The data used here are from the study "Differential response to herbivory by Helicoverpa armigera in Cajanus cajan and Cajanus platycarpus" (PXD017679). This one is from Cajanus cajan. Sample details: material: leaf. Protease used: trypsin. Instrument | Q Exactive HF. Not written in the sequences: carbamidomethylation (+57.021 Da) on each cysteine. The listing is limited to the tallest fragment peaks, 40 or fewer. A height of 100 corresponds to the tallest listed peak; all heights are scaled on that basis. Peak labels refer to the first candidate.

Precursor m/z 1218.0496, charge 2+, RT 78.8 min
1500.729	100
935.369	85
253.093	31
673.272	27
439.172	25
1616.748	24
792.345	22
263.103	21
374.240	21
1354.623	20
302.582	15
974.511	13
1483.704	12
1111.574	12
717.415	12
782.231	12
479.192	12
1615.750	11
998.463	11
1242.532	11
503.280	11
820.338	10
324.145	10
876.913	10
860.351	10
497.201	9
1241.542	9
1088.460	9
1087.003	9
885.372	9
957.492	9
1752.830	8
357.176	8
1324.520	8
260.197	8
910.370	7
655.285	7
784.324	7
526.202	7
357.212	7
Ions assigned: 260.197 y2; 374.240 y3; 503.280 y4; 717.415 y6; 974.511 y8; 1111.574 y9; 1500.729 y12; 1615.750 y13; 1752.830 y14; 876.913 y14(2+); 1087.003 y17(2+); 263.103 b2; 497.201 b4; 820.338 b6; 935.369 b7; 1324.520 b10; 910.370 b14(2+); 1088.460 b17(2+); 357.212 y3-17; 957.492 y8-17; 1483.704 y12-17; 479.192 b4-18; 792.345 a6; 253.093 int HD; 324.145 int WH; 357.176 int LEN; 439.172 int WHD; 526.202 int SWHD; 655.285 int PEYHQ; 784.324 int PEYHQE
Best hit: FDFSWHDPEYHQETLENLK
Posterior probability: 99%
Other possibilities: none close
Elemental formula: C112H151N27O35 | Calculated monoisotopic mass: 2434.0866 Da | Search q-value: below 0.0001 | Protein match: Pyruvate kinase (KK1_006424, A0A151U359) | Protein positions: 59-77 | Order not shown by the fragments: F1-D2, F3-S4, P8-Y10, Q12-E13, L18-K19